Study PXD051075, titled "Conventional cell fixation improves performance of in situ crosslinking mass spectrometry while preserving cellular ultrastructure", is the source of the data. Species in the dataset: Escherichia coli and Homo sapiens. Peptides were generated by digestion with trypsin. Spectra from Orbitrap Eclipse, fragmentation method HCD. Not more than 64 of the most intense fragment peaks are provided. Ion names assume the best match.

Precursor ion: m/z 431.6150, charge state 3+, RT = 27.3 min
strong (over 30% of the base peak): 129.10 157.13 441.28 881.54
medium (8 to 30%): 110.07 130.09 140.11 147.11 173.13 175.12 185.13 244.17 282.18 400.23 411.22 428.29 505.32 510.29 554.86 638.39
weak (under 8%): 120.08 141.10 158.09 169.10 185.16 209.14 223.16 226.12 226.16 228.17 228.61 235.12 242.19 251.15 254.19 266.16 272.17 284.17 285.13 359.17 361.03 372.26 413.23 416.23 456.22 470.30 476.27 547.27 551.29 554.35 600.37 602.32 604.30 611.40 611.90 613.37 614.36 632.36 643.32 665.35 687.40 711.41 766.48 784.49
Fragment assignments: {"y1": 147.11, "y2": 244.17, "y3": 428.29, "y6": 784.49, "y7": 881.54, "y7 2+": 441.28, "y8 2+": 505.32, "y9 2+": 554.86, "y10 2+": 611.40, "b2": 185.13, "b7": 766.48, "y1-H2O": 129.10, "y1-NH3": 130.09, "y2-H2O": 226.16, "y5-H2O": 638.39, "a2": 157.13, "int EVK(+56.03)P": 510.29, "y10 2+ M+1": 611.90}
Assignment: ALVKPKEVK(+56.03)PK (50%); alternatively ALVKPK(+56.03)EVKPK (40%)
From protein: Large ribosomal subunit protein eL29 (RPL29, P47914)
Measured neutral mass: 1291.823 Da